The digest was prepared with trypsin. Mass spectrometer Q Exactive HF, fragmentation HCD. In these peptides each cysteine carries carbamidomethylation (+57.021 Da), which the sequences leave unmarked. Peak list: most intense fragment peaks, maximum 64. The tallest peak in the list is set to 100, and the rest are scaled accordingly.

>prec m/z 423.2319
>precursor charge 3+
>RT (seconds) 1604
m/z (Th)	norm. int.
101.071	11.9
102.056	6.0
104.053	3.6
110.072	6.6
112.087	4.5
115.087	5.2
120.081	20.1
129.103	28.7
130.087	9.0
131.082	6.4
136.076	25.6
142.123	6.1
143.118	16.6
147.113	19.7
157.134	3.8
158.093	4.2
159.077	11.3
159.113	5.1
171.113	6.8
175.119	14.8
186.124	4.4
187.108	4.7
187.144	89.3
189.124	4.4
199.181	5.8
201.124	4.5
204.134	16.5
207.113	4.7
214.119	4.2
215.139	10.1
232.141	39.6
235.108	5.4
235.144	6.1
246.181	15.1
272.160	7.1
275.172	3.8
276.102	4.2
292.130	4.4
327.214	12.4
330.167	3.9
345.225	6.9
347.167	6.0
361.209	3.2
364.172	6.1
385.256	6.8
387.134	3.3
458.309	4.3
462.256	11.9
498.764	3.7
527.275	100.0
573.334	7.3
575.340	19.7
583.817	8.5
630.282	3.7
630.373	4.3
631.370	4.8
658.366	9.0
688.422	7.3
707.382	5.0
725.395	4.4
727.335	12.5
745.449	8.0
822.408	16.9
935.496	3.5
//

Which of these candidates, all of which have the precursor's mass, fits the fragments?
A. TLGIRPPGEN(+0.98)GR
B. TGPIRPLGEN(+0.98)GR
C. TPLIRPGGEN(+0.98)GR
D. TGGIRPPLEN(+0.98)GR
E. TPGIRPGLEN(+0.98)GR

Answer: A, TLGIRPPGEN(+0.98)GR.

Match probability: 99%
Peaks accounted for: 527.275 y10 2+; 187.144 a2; 232.141 y2; 143.118 int. LG-CO; 175.119 y1; 727.335 y7; 327.214 int. GIR; 215.139 b2; 583.817 y11 2+; 272.160 b3; 171.113 int. LG; 364.172 y7 2+; 347.167 y3; 102.056 imm. E; 112.087 imm. R-NH3; 158.093 y1-NH3; 630.282 y6; 498.764 y9 2+